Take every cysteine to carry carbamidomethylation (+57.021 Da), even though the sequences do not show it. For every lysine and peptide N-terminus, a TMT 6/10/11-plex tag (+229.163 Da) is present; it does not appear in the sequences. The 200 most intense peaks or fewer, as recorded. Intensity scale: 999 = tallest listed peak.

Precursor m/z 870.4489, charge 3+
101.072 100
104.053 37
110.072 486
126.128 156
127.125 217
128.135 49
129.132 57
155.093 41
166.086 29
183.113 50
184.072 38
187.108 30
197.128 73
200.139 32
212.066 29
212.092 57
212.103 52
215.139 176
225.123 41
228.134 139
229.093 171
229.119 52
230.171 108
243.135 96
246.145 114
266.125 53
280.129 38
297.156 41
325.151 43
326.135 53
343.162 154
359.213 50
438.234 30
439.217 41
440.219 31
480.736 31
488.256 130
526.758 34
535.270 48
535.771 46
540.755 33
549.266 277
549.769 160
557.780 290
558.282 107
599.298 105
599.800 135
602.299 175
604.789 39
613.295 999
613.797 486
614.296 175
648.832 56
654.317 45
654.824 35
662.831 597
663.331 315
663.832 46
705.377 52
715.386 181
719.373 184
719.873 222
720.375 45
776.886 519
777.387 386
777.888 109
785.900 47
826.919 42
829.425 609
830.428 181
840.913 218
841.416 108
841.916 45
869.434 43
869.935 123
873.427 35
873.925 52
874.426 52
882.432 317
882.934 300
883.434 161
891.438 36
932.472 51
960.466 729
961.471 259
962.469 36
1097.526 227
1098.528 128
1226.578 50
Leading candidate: EENLNMHQVLDQTLLELNNL
Confidence: 99%
PTMs: only the fixed ones
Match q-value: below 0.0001
Observed mass: 2608.325 Da
Residues whose order the peaks leave open: L14-N18, N19-L20
What each peak is: 246.15 y2 | 359.21 b1 | 488.26 b2 | 602.30 b3 | 715.39 b4 | 829.43 b5 | 960.47 b6 | 1097.53 b7 | 549.27 b7^2 | 613.30 b8^2 | 662.83 b9^2 | 719.37 b10^2 | 776.89 b11^2 | 840.91 b12^2 | 891.44 b13^2 | 228.13 y2-18 | 229.12 y2-17 | 343.16 y3-17 | 540.76 b7-17^2 | 604.79 b8-17^2 | 654.32 b9-17^2 | 882.43 b13-18^2 | 932.47 a6 | 197.13 int. TL-18 | 215.14 int. TL | 225.12 int. LE-18 | 229.09 int. NN | 243.14 int. LE | 266.13 int. HQ | 101.07 imm Q | 104.05 imm M | 110.07 imm H | 230.17 whole tag | 126.13 reporter | 127.13 reporter | 128.14 reporter | 129.13 reporter | 549.77 b7^2 M+1 | 613.80 b8^2 M+1 | 614.30 b8^2 M+2 | 654.82 b9-17^2 M+1 | 663.33 b9^2 M+1 | 663.83 b9^2 M+2 | 719.87 b10^2 M+1 | 720.38 b10^2 M+2 | 777.39 b11^2 M+1 | 777.89 b11^2 M+2 | 830.43 b5 M+1 | 841.42 b12^2 M+1 | 841.92 b12^2 M+2 | 882.93 b13-18^2 M+1 | 883.43 b13-18^2 M+2 | 961.47 b6 M+1 | 962.47 b6 M+2 | 1098.53 b7 M+1

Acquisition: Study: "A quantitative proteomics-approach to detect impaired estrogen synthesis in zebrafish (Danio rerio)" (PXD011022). Sample species: Danio rerio. Sample conditions: material: testis; time: 21 days exposure. Peptides were produced with trypsin as the protease. Data were collected on Q Exactive.